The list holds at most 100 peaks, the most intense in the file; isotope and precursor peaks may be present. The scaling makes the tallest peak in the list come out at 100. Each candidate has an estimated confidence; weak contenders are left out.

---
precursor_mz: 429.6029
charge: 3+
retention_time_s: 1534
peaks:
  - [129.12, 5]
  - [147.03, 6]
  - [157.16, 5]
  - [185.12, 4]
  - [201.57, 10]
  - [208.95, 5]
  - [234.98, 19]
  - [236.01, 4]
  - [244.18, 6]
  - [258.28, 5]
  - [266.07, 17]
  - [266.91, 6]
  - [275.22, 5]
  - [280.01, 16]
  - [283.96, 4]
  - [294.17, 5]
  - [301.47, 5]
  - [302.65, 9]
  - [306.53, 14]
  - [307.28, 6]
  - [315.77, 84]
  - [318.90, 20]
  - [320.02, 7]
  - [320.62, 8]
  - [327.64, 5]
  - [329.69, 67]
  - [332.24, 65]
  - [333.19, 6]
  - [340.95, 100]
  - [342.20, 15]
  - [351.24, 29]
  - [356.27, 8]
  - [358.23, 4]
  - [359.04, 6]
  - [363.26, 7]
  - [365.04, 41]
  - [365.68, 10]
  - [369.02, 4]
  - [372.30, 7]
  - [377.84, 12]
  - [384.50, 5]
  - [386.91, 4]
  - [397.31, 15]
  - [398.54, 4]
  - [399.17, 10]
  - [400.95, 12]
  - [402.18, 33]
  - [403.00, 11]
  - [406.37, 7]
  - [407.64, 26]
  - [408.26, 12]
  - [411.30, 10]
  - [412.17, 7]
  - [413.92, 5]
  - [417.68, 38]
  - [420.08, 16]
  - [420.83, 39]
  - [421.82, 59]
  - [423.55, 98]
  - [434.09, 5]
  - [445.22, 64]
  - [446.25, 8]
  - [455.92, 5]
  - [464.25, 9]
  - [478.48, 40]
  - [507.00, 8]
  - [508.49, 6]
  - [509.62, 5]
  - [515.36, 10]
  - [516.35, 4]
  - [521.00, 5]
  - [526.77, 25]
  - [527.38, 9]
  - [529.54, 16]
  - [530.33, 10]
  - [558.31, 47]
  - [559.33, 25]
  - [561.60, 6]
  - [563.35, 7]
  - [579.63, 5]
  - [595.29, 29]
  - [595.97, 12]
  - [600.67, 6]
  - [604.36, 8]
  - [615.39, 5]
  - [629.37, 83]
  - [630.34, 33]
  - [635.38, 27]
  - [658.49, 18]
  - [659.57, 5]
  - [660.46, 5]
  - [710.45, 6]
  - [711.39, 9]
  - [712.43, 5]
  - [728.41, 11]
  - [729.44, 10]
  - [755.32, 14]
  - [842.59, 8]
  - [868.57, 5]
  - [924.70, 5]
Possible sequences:
  PHKPVVAILGGAK: 99%
Precursor mass error: -0.1 ppm
Share of listed intensity explained: 43%
Backbone bonds with an ion: 10 of 12
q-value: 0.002
Organism: Staphylococcus aureus
Peptide ends: one end was not made by the enzyme
Residues whose order the peaks leave open: P4-V5, G11-A12
Peak annotations:
parent-H2O^3 423.55
y7 629.37
b6^2 329.69
y4 332.24
y5 445.22
b8^2 421.82
y6 558.31
b9^2 478.48
y7 isotope 630.34
y12^2 595.29
b2 234.98
b6 658.49
y6^2 or b5^2 280.01
y8 728.41
b7^2 365.68
b7-H2O or y8-NH3 711.39
y5 isotope 446.25
b10^2 507.00
b8 842.59
b3 363.26
y1 147.03
y3 275.22
y1-H2O 129.12
y10 924.70
b6 isotope 659.57

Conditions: Biological source: Staphylococcus aureus subsp. aureus str. Newman. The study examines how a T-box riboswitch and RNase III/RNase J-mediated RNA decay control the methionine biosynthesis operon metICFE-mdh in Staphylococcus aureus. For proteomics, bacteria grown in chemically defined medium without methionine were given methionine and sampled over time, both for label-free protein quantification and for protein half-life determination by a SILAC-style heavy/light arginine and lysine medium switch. Sample details: strain: Newman; material: cells; medium: chemically defined medium without methionine; treatment: methionine addition after methionine deprivation; dose: 10 mM methionine; time: 240 min after methionine addition; method: Orbitrap Elite, label-free. Protease: trypsin. Fragmentation used: CID. The fragment scans are low resolution (about ±0.5 m/z).